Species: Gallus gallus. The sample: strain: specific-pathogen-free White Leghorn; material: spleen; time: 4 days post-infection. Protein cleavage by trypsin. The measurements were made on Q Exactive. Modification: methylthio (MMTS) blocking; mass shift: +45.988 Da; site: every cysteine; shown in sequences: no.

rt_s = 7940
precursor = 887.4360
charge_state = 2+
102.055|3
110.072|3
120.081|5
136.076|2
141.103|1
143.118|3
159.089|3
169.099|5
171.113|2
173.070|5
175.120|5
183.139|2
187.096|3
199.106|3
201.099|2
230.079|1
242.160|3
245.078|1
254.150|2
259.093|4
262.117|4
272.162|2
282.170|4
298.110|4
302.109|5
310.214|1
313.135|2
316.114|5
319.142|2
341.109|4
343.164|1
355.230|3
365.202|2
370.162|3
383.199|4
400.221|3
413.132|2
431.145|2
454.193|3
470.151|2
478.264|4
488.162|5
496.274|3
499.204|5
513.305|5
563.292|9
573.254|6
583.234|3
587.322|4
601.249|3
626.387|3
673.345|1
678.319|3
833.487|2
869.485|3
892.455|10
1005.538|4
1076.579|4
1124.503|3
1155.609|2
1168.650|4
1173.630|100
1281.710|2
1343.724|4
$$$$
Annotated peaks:
  175.120 y1
  563.292 y5
  678.319 y6
  892.455 y8
  1005.538 y9
  1076.579 y10
  1173.630 y11
  587.322 y11^2
  1343.724 y13
  431.145 b4
  488.162 b5
  601.249 b6
  1155.609 y11-H2O
  413.132 b4-H2O
  470.151 b5-H2O
  583.234 b6-H2O
  573.254 a6
  143.118 int. GI-CO
  171.113 int. GI
  245.078 int. DE
  259.093 int. EE
  316.114 int. EEG
  102.055 imm(E)
Best match: GDEEGIPAITIDMSGLR, near certain, 99%
PTMs: none
Calculated mass: 1772.8615 Da
Mass error: -2.3 ppm
Bonds covered: 9 of 16
Protein match: Lymphocyte cytosolic protein 1 (LCP1, A0A8V0XLM7)
Protein's organism: Gallus gallus
Precursor neutral mass: 1772.857 Da